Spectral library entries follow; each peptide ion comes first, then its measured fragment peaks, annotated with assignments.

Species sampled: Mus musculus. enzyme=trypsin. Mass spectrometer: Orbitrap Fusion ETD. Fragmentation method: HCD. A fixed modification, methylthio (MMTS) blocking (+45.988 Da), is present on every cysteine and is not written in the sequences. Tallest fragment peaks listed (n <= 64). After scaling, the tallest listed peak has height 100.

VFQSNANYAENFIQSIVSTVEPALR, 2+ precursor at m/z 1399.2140
120.080 7 imm(F)
138.054 5
173.564 7
173.583 48
175.118 16 y1
204.086 4
219.149 5 a2
247.144 6 b2
273.120 4 int SNA
276.134 7 int FQ
288.202 4 y2
345.159 4
375.204 11 b3
387.161 4 int SNAN
439.268 9 y4-NH3
456.221 4
456.293 100 y4
462.235 4 b4
498.194 4
515.218 4
548.248 4
559.259 6 b5-NH3
585.336 46 y5
599.251 4
603.295 4
630.290 6 b6-NH3
647.314 12 b6
661.262 6
684.404 20 y6
699.316 4
744.332 9 b7-NH3
761.359 8 b7
780.361 4
785.454 28 y7
807.355 4
808.333 4
872.487 91 y8
879.381 7
890.373 4
906.413 5 b8-H2O
907.397 13 b8-NH3
924.422 16 b8
961.412 5
971.556 60 y9
978.439 9 b9-NH3
995.452 5 b9
1084.642 20 y10
1108.489 4
1122.441 4
1124.498 5 b10
1171.673 45 y11
1281.729 6 y12-H2O
1282.708 8 y12-NH3
1299.734 47 y12
1301.708 8
1368.613 5
1385.611 6 b12
1412.823 29 y13
1559.890 17 y14
1673.944 16 y15
1802.982 13 y16
1803.981 16 y16 isotope
1874.011 18 y17
1875.013 25 y17 isotope
Match probability: 99%

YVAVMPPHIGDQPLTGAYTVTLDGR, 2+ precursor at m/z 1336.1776
126.055 4
129.102 3
136.003 3
136.075 5 imm(Y)
138.055 7
144.340 4
144.353 4
144.441 4
148.515 4
148.628 6
159.077 5
173.579 100
174.732 4
175.118 8 y1
204.087 5
232.140 22 y2
263.140 8 b2
334.177 26 b3
405.249 6 a4
433.246 11 b4
445.257 7 int PPHI
465.226 7
519.192 4
617.304 12 int PPHIGD
670.380 5
745.366 6
775.384 11
888.947 5 y17++
895.456 6 b8
936.456 5
957.490 8 y18++
957.994 21
980.531 6
1006.517 8 b19++
1008.526 9 b9
1038.518 6
1046.038 9 y20-NH3++
1047.024 6 b20-H2O++
1052.538 7 y10
1054.546 32 y20++
1055.046 95
1120.571 14
1205.610 7
1206.121 13
1292.645 7
1308.677 11
1309.665 7
1318.685 12
1319.658 18
1320.639 7
1327.671 6 parent-NH3++
1328.163 11 parent-NH3++ isotope
1338.153 8
1338.638 13
1363.733 9 y13
1364.730 15 y13 isotope
1412.645 8
1491.779 11 y14
1492.787 18 y14 isotope
1663.836 9 y16
1664.837 21
1777.901 7
Match probability: 99%

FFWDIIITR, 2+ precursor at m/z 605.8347
120.080 100 imm(F)
124.687 3
128.772 3
129.102 7
130.065 6
132.081 6
136.076 11
139.287 3
139.349 4
158.092 3 y1-NH3
159.091 32 imm(W)
173.567 28
173.586 45
175.119 16 y1
199.180 5
201.124 5
212.102 6
255.144 5
259.141 6 y2-NH3
267.149 53 a2
276.168 6 y2
285.088 5
295.144 10 b2
302.114 11 int WD
326.192 4
363.855 4
386.861 4
389.252 16 y3
415.200 8 int WDI
449.182 5 int FWD
502.336 34 y4
528.291 5
556.838 5
603.355 4
615.420 45 y5
668.649 4
674.398 11
675.401 12
730.448 69 y6
787.486 6
788.489 10
897.755 4
916.527 99 y7
1015.608 8
1063.595 16 y8
1112.669 12
Match probability: 99%

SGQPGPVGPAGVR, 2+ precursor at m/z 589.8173
127.086 8 int PG-CO
129.102 5
145.060 10 b2
147.112 6
155.081 10 int PG
157.133 3
162.087 8
169.133 7 int PV-CO
173.569 4
173.588 4
175.119 6 y1
185.128 5
186.087 4 int GQ
197.128 6 int PV
204.134 3
215.139 5
226.155 3
258.109 3
258.145 6
260.198 2
273.119 8 b3
276.155 10
291.166 4
314.173 5
323.208 7
329.146 7
341.194 3
351.202 4 int PGPV
376.725 20 y8++
378.199 11
387.188 10
405.195 4
405.239 3 y9++
408.225 3 int PGPVG
415.234 2
443.221 4
453.762 33 y10++
491.280 3
499.300 16 y5
500.296 3
508.786 4
518.285 3
519.243 3
539.293 3 y6-NH3
556.321 54 y6
571.303 4
572.329 3
628.316 3
655.390 9 y7
663.835 12
721.334 5
722.328 3
743.389 4
749.858 9
752.443 28 y8
798.368 4
806.880 11
808.357 7
809.465 37 y9
812.365 4
889.493 4 y10-NH3
906.517 100 y10
919.385 3
1042.501 5
Match probability: 99%

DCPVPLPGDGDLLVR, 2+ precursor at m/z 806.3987
120.080 13
129.102 7
136.075 10
147.112 5
159.091 4
169.133 16 int PV-CO
173.128 3
173.571 10
173.590 4
175.119 11 y1
183.149 15 int PL-CO
187.144 5
197.128 7 int PV
201.123 5
211.144 11 int PL
213.087 3
215.139 4
233.165 6
237.036 4 a2
240.098 4
247.057 4 int CP
258.109 4
261.160 3
265.031 7 b2
270.109 9 int PGD
279.134 4
282.108 6
288.203 5
334.090 4 a3
362.084 23 b3
461.154 4 b4
471.257 21 y9++
500.356 11 y4
576.325 3 y11++
591.348 5
634.296 4
652.306 9
672.406 17 y6
690.414 6
747.377 3
756.476 4
765.391 14
787.436 4 y7
789.415 3
819.458 9
844.453 7 y8
885.509 7
941.507 64 y9
947.517 16
1018.492 6
1034.502 4
1054.579 5
1060.599 9
1071.616 3
1102.604 4
1105.525 6
1147.582 5
1151.645 100 y11
1167.549 3
1173.683 4
1250.717 3 y12
1270.736 8
1283.697 8
1351.588 3
Match probability: 98%